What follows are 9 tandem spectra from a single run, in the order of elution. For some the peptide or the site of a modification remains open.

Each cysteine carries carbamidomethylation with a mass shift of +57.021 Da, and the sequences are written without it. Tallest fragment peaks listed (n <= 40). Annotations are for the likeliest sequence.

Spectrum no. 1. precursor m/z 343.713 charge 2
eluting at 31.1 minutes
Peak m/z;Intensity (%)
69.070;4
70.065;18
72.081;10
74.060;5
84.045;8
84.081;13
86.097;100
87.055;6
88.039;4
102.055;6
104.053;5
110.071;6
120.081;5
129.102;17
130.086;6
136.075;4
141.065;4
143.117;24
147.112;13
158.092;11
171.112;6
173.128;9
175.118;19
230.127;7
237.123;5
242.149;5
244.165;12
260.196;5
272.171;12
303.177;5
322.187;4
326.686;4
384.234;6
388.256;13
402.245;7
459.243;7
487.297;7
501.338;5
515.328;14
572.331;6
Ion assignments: y1 = 147.112, y2 = 260.196, y4 = 388.256, y5 = 501.338, y1-H2O = 129.102, y1-NH3 = 130.086, a1 = 87.055, a2 = 158.092, internal ALG = 242.149, immonium K-NH3 = 84.081, immonium L/I = 86.097
Top hit: NALGALK, likely

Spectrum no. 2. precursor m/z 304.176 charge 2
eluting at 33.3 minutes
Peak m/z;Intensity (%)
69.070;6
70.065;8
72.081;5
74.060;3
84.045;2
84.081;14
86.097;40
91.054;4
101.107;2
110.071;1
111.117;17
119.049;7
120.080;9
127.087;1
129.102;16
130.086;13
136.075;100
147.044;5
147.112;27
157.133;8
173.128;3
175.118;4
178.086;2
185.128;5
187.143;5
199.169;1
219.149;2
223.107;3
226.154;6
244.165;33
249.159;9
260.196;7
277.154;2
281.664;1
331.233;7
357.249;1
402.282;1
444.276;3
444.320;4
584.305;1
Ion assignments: no ion series assigned
Top hit: no confident match

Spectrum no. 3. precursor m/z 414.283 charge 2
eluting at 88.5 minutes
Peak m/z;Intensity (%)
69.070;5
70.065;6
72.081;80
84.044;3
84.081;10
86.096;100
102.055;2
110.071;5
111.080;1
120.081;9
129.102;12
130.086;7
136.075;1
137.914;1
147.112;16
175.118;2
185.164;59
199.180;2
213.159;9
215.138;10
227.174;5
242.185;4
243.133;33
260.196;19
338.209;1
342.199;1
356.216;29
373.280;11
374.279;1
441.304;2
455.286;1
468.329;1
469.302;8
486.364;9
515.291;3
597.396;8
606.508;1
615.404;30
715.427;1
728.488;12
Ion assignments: y1 = 147.112, y2 = 260.196, y3 = 373.280, y4 = 486.364, y5 = 615.404, y6 = 728.488, b2 = 213.159, b3 = 342.199, b4 = 455.286, y1-H2O = 129.102, y1-NH3 = 130.086, y2-H2O = 242.185, y5-H2O = 597.396, a2 = 185.164, internal LL-CO = 199.180, internal IE-CO = 215.138, internal LL = 227.174, internal IE = 243.133, internal IEL = 356.216, internal IELL = 469.302, immonium V = 72.081, immonium E-H2O = 84.044, immonium K-NH3 = 84.081, immonium L/I = 86.096, immonium E = 102.055
Top hit: VIELLLK, probable

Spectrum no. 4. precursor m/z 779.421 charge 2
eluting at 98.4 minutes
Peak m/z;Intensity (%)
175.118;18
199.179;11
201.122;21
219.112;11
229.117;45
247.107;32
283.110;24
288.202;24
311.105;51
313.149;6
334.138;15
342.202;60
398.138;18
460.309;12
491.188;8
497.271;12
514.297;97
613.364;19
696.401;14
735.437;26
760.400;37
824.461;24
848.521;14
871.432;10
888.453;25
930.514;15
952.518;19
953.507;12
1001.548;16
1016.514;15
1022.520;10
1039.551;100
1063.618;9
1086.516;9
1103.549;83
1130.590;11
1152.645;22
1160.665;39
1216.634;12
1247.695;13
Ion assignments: no ion series assigned
Top hit: no confident match
Several fragments fit a peptide of similar m/z: M[+15.9949]YSPSQIGAFVLTK/2 at m/z 779.40, with b2 = 311.105, b3 = 398.138, y7 = 735.437, y8 = 848.521, y10 = 1063.618, y11 = 1160.665, y12 = 1247.695

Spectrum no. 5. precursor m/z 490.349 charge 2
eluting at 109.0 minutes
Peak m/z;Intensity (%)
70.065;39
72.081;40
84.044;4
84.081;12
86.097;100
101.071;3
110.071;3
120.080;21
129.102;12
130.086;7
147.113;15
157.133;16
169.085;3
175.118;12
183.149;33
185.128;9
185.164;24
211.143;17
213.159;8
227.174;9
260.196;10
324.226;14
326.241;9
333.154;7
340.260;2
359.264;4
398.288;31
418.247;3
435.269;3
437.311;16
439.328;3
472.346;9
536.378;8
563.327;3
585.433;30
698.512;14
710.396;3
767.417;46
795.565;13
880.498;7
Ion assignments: y1 = 147.113, y2 = 260.196, y3 = 359.264, y4 = 472.346, y5 = 585.433, y6 = 698.512, y7 = 795.565, y7^2+ = 398.288, b2 = 185.128, y1-H2O = 129.102, y1-NH3 = 130.086, a2 = 157.133, internal PI-CO = 183.149, internal LV-CO = 185.164, internal PI = 211.143, internal LV = 213.159, internal IL = 227.174, internal PIL = 324.226, internal LLV = 326.241, internal ILL = 340.260, internal PILL = 437.311, internal ILLV = 439.328, internal PILLV = 536.378, immonium P = 70.065, immonium V = 72.081, immonium K-NH3 = 84.081, immonium L/I = 86.097
Top hit: LAPILLVLK, confident

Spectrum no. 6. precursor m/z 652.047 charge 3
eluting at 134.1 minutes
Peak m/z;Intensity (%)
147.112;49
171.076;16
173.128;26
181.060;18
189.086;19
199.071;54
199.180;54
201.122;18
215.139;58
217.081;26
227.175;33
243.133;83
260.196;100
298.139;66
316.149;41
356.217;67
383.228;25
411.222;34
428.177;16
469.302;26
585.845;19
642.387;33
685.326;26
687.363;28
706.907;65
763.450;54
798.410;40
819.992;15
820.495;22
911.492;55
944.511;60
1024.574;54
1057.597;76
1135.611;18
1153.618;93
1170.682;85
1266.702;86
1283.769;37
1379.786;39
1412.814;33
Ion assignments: no ion series assigned
Top hit: unknown

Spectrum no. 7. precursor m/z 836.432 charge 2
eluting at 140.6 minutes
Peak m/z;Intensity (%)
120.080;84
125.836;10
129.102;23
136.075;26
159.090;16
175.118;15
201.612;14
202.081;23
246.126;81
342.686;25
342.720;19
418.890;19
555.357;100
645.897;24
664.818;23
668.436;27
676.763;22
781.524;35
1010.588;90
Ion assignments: no ion series assigned
Top hit: unidentified

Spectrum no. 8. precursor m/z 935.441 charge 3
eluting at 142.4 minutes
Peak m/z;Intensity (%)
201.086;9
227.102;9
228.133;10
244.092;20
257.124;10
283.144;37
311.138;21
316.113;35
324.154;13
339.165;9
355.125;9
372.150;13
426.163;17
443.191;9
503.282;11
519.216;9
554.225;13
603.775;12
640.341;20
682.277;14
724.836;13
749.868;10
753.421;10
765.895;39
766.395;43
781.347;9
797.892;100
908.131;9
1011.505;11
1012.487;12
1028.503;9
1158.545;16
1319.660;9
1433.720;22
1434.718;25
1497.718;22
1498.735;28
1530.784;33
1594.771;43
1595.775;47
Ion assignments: no ion series assigned
Top hit: unassigned
Several fragments fit a peptide of similar m/z: YFDQQVAEDLPPEIM[+15.9949]EELHNLEK/3 at m/z 935.11, with b2 = 311.138, b3 = 426.163, y4 = 503.282, b4 = 554.225, y5 = 640.341, y6 = 753.421, b6 = 781.347, y8 = 1011.505, y9 = 1158.545, y12 = 1497.718, y13 = 1594.771

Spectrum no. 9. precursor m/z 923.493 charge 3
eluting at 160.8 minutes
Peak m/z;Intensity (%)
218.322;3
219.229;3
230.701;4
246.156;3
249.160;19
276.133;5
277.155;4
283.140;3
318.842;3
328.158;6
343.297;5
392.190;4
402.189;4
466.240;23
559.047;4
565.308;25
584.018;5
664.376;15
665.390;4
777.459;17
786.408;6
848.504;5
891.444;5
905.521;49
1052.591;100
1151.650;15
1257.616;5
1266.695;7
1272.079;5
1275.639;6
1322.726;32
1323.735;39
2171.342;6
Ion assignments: no ion series assigned
Top hit: no confident match

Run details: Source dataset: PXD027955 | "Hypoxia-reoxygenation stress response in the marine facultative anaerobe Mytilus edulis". In terms of species, the sample is from Mytilus edulis. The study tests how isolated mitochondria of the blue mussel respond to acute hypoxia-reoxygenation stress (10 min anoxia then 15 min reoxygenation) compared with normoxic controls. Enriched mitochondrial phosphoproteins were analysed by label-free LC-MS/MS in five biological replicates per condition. Recorded for this sample: material: digestive gland mitochondria; extract: phosphoprotein enrichment; treatment: normoxic control. Digest: trypsin. MS instrument: Q Exactive.